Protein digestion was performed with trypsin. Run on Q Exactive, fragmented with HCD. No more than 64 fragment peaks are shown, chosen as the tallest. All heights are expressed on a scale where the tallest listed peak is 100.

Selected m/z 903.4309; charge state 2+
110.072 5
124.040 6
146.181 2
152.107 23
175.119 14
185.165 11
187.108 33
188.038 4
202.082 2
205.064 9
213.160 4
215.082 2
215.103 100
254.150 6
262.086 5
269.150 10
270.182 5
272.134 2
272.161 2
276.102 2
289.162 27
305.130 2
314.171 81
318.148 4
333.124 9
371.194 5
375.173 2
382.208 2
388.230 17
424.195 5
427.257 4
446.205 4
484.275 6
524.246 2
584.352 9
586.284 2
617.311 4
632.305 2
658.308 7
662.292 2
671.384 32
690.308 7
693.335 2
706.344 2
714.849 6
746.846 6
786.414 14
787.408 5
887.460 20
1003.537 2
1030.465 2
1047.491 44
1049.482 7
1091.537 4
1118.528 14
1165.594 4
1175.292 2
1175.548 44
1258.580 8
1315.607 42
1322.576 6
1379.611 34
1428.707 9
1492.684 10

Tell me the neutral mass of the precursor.
Mass (neutral) 1804.847 Da, computed as (m/z − 1.00728) × 2.

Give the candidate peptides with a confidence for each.
DVVIGM(ox)GAC(cam)TDSK(cr)VNR
Est. probability: 99%
Other contenders: none found

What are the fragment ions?
y(1)+ at 175.119, int(VI-CO) at 185.165, a(2)+ at 187.108, int(GM(ox)) at 205.064, int(VI) at 213.160, b(2)+ at 215.103, int(C(cam)T) at 262.086, int(VIG) at 270.182, y(2)-NH3+ at 272.134, int(M(ox)GA) at 276.102, y(2)+ at 289.162, b(3)+ at 314.171, int(IGM(ox)) at 318.148, int(AC(cam)T) at 333.124, int(IGM(ox)G) at 375.173, y(3)+ at 388.230, b(4)+ at 427.257, b(5)+ at 484.275, y(8)++ at 524.246, y(4)+ at 584.352, y(12)-CH4SO++ at 658.308, y(5)+ at 671.384, y(12)++ at 690.308, y(13)-CH4SO++ at 714.849, y(13)++ at 746.846, y(6)+ at 786.414, y(7)+ at 887.460, y(8)-NH3+ at 1030.465, y(8)+ at 1047.491, y(9)+ at 1118.528, y(10)+ at 1175.548, y(11)-CH4SO+ at 1258.580, y(12)-CH4SO+ at 1315.607, y(11)+ at 1322.576, y(12)+ at 1379.611, y(13)+ at 1492.684

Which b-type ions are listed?
b2, b3, b4 and b5.

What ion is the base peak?
m/z 215.103 is b(2)+: the first 2 residues (DV), charge 1+.

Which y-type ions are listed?
y1, y2, y3, y4, y5, y6, y7, y8, y9, y10, y11, y12 and y13.

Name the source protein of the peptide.
Purine nucleoside phosphorylase DeoD-type (deoD, P0ABP9), residues 103 to 118.